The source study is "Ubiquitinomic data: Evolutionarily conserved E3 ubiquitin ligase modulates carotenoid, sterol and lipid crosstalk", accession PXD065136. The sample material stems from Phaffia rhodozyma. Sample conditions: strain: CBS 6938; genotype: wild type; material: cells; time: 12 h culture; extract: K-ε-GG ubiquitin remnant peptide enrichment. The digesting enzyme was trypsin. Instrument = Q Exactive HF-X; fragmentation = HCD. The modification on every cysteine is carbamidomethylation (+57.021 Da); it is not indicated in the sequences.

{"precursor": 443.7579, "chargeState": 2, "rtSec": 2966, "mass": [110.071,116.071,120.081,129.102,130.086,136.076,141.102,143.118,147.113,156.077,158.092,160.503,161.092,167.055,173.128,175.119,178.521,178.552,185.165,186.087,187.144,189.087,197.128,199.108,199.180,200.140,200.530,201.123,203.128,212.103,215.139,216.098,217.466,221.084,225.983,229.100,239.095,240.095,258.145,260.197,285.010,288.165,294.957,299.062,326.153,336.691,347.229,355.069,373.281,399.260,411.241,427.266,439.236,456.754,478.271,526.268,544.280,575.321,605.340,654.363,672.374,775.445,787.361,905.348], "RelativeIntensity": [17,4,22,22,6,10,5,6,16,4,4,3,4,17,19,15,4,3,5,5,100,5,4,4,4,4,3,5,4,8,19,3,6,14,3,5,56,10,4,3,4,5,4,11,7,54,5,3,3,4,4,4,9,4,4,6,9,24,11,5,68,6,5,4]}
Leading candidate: TLPPMISK, 0.98
Theoretical neutral mass: 885.4994 Da
Error: +2.1 ppm
Share of listed intensity explained: 53%
Bond coverage: 5 of 7
Neutral mass: 885.501 Da
Annotated peaks: 129.10 (y1-H2O), 130.09 (y1-NH3), 147.11 (y1), 173.13 (int IS-CO), 187.14 (a2), 197.13 (b2-H2O), 201.12 (int IS), 215.14 (b2), 229.10 (int PM), 288.17 (y5^2), 326.15 (int PPM), 336.69 (y6^2), 347.23 (y3), 439.24 (int LPPM), 478.27 (y4), 526.27 (int PPMIS), 575.32 (y5), 654.36 (y6-H2O), 672.37 (y6)